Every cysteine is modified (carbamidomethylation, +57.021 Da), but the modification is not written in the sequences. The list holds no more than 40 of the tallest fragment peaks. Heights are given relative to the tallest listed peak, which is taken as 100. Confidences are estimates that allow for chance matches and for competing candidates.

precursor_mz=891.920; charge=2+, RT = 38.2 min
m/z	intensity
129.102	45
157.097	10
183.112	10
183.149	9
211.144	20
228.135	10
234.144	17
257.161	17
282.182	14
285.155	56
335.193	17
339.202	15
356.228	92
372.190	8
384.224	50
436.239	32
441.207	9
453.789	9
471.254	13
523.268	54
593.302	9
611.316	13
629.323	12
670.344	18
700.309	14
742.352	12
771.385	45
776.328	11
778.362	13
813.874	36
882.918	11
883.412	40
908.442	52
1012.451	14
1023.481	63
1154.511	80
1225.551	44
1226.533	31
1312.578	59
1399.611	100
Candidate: GVAGVSSAMDHTFSTTSK
Confidence in the match: 0.99
Not ruled out: none in contention
PTMs: none; Chemical formula: C74H119N21O28S; Bonds covered: 15 of 17; Source protein: Reticulon-1 (RTN1, Q16799); Protein positions: 81-98; Observed mass: 1781.825 Da; Order not shown by the fragments: G1-V2, S17-K18
Labelled peaks: 234.14 [y2], 335.19 [y3], 436.24 [y4], 523.27 [y5], 670.34 [y6], 771.39 [y7], 908.44 [y8], 1023.48 [y9], 1154.51 [y10], 1225.55 [y11], 1312.58 [y12], 1399.61 [y13], 700.31 [y13²⁺], 778.36 [y15²⁺], 813.87 [y16²⁺], 157.10 [b2], 228.14 [b3], 285.16 [b4], 384.22 [b5], 471.25 [b6], 629.32 [b8], 1012.45 [b11], 611.32 [b8-H2O], 742.35 [b9-H2O], 129.10 [a2], 257.16 [a4], 356.23 [a5], 882.92 [p-H2O²⁺], 883.41 [p-NH3²⁺]

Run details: Species of origin: Homo sapiens. Fragmentation: HCD.